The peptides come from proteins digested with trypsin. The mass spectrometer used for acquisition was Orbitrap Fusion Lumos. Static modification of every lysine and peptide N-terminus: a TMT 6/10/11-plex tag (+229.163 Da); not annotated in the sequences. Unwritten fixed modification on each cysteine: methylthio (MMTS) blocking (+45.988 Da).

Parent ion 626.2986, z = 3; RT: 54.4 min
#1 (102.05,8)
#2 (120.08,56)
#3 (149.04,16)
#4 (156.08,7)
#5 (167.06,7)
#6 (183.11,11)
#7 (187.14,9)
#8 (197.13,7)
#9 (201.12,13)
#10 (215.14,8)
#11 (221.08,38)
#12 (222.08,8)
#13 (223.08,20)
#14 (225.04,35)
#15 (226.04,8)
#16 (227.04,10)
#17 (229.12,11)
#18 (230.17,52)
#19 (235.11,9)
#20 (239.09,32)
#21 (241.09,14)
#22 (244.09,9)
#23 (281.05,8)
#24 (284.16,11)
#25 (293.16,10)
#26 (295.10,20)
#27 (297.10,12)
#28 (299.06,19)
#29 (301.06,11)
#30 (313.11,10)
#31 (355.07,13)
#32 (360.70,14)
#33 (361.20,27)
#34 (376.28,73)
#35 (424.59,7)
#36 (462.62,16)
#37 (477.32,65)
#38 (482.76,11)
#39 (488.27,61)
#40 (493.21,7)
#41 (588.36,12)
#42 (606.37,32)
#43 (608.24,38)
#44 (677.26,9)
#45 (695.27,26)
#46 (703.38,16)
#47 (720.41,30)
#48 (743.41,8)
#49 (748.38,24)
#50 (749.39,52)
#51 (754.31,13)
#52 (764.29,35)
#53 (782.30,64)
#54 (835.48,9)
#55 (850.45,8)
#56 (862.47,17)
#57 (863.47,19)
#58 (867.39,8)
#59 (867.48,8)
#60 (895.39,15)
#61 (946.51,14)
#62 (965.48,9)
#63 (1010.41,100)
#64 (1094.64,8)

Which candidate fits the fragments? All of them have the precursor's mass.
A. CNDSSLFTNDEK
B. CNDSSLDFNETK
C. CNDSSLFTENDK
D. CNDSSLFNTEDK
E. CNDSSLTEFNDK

Answer: B

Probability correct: 0.99
Peak assignments: immonium E (102.05); immonium F (120.08); internal SL-H2O (183.11); internal SL (201.12); internal LD (229.12); whole tag (230.17); internal NE (244.09); y1 (376.28); y2 (477.32); b2 (493.21); y3-H2O (588.36); y3 (606.37); b3 (608.24); b4-H2O (677.26); b4 (695.27); y4-NH3 (703.38); y4 (720.41); a5 (754.31); b5-H2O (764.29); b5 (782.30); y5-NH3 (850.45); a6 (867.39); y5 (867.48); b6 (895.39); y6-NH3 (965.48); b7 (1010.41)